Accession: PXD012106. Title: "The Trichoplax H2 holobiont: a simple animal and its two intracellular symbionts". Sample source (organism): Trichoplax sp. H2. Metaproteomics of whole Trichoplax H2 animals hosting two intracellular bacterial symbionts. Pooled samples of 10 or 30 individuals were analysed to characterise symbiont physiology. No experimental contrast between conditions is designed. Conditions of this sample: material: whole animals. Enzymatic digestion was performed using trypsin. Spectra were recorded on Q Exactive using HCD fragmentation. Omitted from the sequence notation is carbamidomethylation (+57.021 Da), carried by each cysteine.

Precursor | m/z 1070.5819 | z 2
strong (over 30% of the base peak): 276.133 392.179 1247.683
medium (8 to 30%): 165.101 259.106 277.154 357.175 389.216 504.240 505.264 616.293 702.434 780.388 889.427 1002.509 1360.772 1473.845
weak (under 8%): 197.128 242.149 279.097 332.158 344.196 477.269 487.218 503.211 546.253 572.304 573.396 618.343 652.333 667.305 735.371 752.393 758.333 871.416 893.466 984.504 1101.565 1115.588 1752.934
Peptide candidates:
  FQLDYLLPAYVDETLIVK - 0.90
Calculated mass: 2139.1504 Da; Precursor error: -0.5 ppm; Intensity explained: 74%; Bonds covered: 8 of 17
Peaks accounted for:
mz,ion
242.149,QL internal
259.106,b2-NH3
276.133,b2
277.154,YL internal
279.097,DY internal
332.158,PAY internal
357.175,QLD internal
389.216,b3
392.179,LDY internal
487.218,b4-NH3
504.240,b4
505.264,LDYL internal
546.253,PAYVD internal
573.396,y5
667.305,b5
702.434,y6
752.393,a6
780.388,b6
893.466,b7
1247.683,y11
1360.772,y12
1473.845,y13